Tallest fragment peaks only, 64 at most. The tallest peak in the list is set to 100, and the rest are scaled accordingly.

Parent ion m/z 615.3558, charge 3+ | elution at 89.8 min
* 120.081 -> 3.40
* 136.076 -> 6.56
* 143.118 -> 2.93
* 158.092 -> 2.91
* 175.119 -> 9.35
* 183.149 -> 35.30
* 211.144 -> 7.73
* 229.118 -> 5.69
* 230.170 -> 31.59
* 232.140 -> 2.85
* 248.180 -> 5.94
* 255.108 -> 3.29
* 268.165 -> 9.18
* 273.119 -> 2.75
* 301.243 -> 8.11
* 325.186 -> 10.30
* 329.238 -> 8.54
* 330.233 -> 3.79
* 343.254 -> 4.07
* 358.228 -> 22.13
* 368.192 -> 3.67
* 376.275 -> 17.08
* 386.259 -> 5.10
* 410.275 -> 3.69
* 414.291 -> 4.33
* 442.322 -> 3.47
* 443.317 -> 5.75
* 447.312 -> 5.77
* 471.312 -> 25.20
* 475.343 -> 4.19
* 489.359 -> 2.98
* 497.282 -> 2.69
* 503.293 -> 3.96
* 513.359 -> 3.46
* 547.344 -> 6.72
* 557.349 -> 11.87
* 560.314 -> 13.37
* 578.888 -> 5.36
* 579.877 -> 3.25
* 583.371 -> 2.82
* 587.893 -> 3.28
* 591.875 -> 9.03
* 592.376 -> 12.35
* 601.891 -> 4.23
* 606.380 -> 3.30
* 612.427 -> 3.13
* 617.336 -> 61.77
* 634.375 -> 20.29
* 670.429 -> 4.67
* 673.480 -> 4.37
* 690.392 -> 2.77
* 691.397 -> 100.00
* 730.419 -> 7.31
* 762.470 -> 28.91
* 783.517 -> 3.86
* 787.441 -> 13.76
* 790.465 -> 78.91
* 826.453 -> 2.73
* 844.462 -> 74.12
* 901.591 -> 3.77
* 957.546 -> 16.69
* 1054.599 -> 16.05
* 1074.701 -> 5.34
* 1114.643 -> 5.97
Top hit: [+229.1629]-QIYGVPIGGIGGGTIGR
Reliability: 0.99
Other possibilities: none
Modified residues: a TMT 6/10/11-plex tag on the N-terminus
Elemental formula: C80[13C]4H139N22[15N]O23
Calculated mass: 1843.0519 Da
Cleavages seen: 14 of 16
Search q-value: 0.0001
Precursor neutral mass: 1843.046 Da
Fragment assignments:
136.076,imm(Y)
158.092,y1-NH3
175.119,y1
183.149,int(PI-CO)
211.144,int(PI)
230.170,whole tag
232.140,y2
268.165,int(PIG)
273.119,int(GGGT)
325.186,int(PIGG)
330.233,a1
358.228,b1
443.317,a2
471.312,b2
503.293,y5
560.314,y6
606.380,a3
617.336,y7
634.375,b3
691.397,b4
730.419,y8
762.470,a5
787.441,y9
790.465,b5
826.453,y10-H2O
844.462,y10
957.546,y11
1054.599,y12
1114.643,b9

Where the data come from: Sample from Drosophila melanogaster. Sample conditions: run type: fraction series; strain: w1118; material: thorax (skeletal muscle), male; mixed conditions: age 1 week and 8 weeks; fraction: 6. Digest: trypsin. Spectra were acquired by HCD fragmentation; the instrument was Orbitrap Fusion.